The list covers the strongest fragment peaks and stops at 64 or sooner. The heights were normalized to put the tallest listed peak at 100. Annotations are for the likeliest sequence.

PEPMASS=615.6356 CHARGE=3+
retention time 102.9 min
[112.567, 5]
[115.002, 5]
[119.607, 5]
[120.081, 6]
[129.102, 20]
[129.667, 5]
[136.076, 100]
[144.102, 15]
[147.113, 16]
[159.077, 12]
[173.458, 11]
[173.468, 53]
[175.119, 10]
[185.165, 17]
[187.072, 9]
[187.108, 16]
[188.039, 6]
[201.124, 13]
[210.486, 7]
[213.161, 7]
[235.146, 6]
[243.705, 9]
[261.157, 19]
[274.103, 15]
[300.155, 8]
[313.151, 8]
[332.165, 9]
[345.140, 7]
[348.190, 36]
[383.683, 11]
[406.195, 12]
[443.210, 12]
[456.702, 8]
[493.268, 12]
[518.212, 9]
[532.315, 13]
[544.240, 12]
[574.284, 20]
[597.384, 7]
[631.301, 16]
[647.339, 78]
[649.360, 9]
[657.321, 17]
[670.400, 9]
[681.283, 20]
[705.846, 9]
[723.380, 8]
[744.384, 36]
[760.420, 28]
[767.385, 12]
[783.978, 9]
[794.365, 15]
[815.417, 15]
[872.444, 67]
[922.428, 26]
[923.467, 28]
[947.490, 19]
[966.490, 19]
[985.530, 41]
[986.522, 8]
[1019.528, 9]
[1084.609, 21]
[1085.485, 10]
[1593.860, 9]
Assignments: 129.102 y1-H2O; 136.076 imm. Y; 147.113 y1; 261.157 y2; 300.155 IDA internal; 348.190 y3; 518.212 SDK[+58.0055]E internal; 532.315 y5; 647.339 y6; 681.283 b5; 760.420 y7; 794.365 b6; 922.428 b7; 923.467 y8; 1085.485 b8
Ranked matches:
  YSDK[+58.0055]ELQYIDAISNK: likely, 70%
  none of these: long shot, 30%

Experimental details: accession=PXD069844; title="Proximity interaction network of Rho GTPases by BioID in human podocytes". Taxon: Homo sapiens. Experimental condition: material: immortalized podocytes, streptavidin pulldown; treatment: BioID bait Rac1; genotype: nucleotide-free mutant. Protease used: trypsin. The peptides were measured on Orbitrap Fusion.